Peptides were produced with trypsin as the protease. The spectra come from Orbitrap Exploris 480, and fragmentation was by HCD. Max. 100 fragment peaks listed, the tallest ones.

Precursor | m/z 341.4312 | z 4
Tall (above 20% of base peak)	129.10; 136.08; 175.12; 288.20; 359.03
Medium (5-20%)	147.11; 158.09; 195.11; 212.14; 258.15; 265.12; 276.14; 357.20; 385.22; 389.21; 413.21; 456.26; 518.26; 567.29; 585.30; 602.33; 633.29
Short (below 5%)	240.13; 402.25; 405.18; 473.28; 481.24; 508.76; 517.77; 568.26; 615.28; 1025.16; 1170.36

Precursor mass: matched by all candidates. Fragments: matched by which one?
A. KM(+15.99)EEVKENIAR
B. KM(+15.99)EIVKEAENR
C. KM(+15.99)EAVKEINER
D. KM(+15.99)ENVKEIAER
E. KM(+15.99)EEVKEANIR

Option E.

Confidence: high, 99%
Fragment matches: 158.09 y1-NH3+, 175.12 y1+, 212.14 b2-CH4SO+, 276.14 b2+, 288.20 y2+, 357.20 y6-NH3++, 385.22 y3-NH3+, 402.25 y3+, 405.18 b3+, 456.26 y4-NH3+, 473.28 y4+, 481.24 b8++, 585.30 y5-NH3+, 602.33 y5+, 615.28 b5-H2O+, 633.29 b5+